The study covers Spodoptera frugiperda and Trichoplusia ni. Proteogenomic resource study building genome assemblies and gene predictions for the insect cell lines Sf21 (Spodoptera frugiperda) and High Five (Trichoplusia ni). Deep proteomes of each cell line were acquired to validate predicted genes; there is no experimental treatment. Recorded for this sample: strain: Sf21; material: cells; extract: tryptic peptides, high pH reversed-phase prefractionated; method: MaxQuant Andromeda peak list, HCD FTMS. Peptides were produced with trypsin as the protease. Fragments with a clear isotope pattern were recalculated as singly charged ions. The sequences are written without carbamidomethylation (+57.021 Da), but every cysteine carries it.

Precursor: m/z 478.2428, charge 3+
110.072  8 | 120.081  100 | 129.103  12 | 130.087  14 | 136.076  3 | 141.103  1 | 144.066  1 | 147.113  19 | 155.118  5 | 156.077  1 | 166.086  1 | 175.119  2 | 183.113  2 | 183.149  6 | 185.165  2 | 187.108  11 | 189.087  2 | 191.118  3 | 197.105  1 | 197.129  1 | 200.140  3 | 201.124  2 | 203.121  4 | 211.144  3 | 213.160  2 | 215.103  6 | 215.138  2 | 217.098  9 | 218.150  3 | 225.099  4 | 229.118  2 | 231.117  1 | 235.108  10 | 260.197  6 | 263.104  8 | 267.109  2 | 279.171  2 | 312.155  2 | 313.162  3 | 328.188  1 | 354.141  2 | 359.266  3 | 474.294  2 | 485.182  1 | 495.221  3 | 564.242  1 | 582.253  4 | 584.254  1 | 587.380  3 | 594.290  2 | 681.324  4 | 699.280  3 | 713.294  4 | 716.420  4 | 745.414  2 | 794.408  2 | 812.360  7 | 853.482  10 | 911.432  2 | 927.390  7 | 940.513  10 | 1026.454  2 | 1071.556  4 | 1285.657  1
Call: FDVMSHELDVIK
Match confidence: 99%
Elemental formula: C64H101N15O20S
Explained intensity: 73%
Cleavages seen: 11 of 11
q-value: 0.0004
Source protein: Structural maintenance of chromosomes protein (LOC118275639, A0A9R0DDT6)
Location: 716-727
Taxon: Spodoptera frugiperda
Observed mass: 1431.707 Da
Marked peaks: y1 +K at 147.113; y2 +I at 260.197; y3 +V at 359.266; y4 +D at 474.294; y5 +L at 587.380; y6 +E at 716.420; y7 +H at 853.482; y8 +S at 940.513; y9 +M at 1071.556; y11 +DV at 1285.657; b2 +FD at 263.104; y1-H2O at 129.103; y1-NH3 at 130.087; a2 at 235.108; int VI-CO at 185.165; int DV-CO at 187.108; int SH-CO at 197.105; int LD-CO at 201.124; int VM-CO at 203.121; int VI at 213.160; int DV at 215.103; int SH at 225.099; int LD at 229.118; int VM at 231.117; int HE at 267.109; int LDV at 328.188; int SHE at 354.141; int MSHE at 485.182; int HELD at 495.221; imm(H) at 110.072; imm(F) at 120.081